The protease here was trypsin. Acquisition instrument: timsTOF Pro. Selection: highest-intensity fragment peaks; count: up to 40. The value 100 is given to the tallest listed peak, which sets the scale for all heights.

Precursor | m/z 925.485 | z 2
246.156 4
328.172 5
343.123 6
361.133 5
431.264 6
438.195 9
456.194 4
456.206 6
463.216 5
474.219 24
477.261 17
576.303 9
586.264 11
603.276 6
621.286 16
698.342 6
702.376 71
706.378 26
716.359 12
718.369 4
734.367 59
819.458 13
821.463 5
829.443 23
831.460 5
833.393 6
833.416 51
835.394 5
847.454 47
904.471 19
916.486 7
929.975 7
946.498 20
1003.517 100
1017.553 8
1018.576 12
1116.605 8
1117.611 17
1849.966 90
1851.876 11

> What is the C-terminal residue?
Lysine (K).

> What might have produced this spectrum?
1) GTSDIFLLGIMPQGSSVK (0.99)

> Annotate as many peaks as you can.
477.261 (y5), 702.376 (y7), 833.416 (y8), 946.498 (y9), 1003.517 (y10), 1116.605 (y11), 361.133 (b4), 474.219 (b5), 621.286 (b6), 734.367 (b7), 847.454 (b8), 904.471 (b9), 1017.553 (b10), 343.123 (b4-18), 456.206 (b5-18), 603.276 (b6-18), 716.359 (b7-18), 829.443 (b8-18), 706.378 (a7), 819.458 (a8), 916.486 (prec-18^2), 1849.966 (prec), 431.264 (int. FLLG), 463.216 (int. SDIF)

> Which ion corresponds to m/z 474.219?
You are looking at b5 at m/z 474.219, which corresponds to the first 5 residues (GTSDI), charge 1+.

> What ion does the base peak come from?
Identity of m/z 1003.517: y10 - the last 10 residues (GIMPQGSSVK), charge 1+.